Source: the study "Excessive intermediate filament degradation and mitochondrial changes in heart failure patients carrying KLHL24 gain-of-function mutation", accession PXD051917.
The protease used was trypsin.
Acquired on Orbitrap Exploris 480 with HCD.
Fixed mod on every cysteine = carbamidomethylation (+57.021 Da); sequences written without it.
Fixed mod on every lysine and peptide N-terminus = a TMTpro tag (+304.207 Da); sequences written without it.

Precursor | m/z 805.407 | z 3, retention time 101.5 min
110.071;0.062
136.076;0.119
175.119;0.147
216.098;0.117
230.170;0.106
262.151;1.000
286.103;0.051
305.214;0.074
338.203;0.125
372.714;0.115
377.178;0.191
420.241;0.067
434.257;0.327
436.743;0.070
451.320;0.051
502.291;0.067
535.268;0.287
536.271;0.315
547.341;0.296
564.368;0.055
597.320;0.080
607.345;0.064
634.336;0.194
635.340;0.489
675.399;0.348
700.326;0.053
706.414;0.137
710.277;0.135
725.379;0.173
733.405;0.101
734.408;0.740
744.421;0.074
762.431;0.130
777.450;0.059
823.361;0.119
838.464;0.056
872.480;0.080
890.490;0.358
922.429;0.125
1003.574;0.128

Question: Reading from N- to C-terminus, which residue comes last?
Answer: Arginine (R)

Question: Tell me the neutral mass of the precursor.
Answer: 2413.199 Da, calculated as (m/z − 1.00728) × 3.

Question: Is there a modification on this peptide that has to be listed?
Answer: Yes. Mods: deamidation on N17.

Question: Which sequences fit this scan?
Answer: ELQSQISDTSVVLSMDN(deam)SR (confidence 99%)

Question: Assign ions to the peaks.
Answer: y1 = 175.119 | y2 = 262.151 | y3 = 377.178 | y6 = 710.277 | y7 = 823.361 | y8 = 922.429 | b1 = 434.257 | b2 = 547.341 | b3 = 675.399 | b4 = 762.431 | b5 = 890.490 | b6 = 1003.574 | b4-H2O = 744.421 | b5-H2O = 872.480 | internal-QS = 216.098 | cleaved tag = 305.214

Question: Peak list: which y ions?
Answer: y1, y2, y3, y6, y7 and y8.

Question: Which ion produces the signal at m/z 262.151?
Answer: At m/z 262.151: y2, corresponding to the last 2 residues (SR), charge 1+.

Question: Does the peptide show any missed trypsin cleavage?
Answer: No missed cleavages.

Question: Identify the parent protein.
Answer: Keratin, type II cytoskeletal 7 (KRT7, P08729), residues 235 to 253; it is shared, with other genes numbering 1.